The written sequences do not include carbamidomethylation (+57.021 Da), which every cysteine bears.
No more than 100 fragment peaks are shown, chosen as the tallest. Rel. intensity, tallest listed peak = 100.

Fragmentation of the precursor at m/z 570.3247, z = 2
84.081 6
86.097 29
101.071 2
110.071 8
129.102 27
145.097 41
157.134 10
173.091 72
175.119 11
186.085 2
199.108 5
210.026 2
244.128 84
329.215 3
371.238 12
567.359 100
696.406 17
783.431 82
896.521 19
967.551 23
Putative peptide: TAALSEPVPVR
Posterior probability: 0.99
Modified residues: none
Calculated monoisotopic mass: 1138.6346 Da
Matched intensity: 88%
Backbone bonds with an ion: 7 of 10
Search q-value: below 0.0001
Protein match: Iron ABC transporter, permease protein (PP_4882, Q88DE4)
Organism: Pseudomonas putida
Residues the ladder does not order: T1-A2, P7-V8, P9-V10
Ion assignments:
86.097,imm. L/I
145.097,a2
173.091,b2
175.119,y1
244.128,b3
371.238,y3
567.359,y5
696.406,y6
783.431,y7
896.521,y8
967.551,y9

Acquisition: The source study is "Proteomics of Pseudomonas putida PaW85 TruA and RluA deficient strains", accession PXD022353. Species: Pseudomonas putida KT2440. Sample conditions: strain: PaW85 (KT2440 isogenic); material: whole cells; genotype: rluA deletion; medium: M9 glucose + casamino acids; time: mid-log phase. The digestion used trypsin. Which instrument? LTQ Orbitrap XL.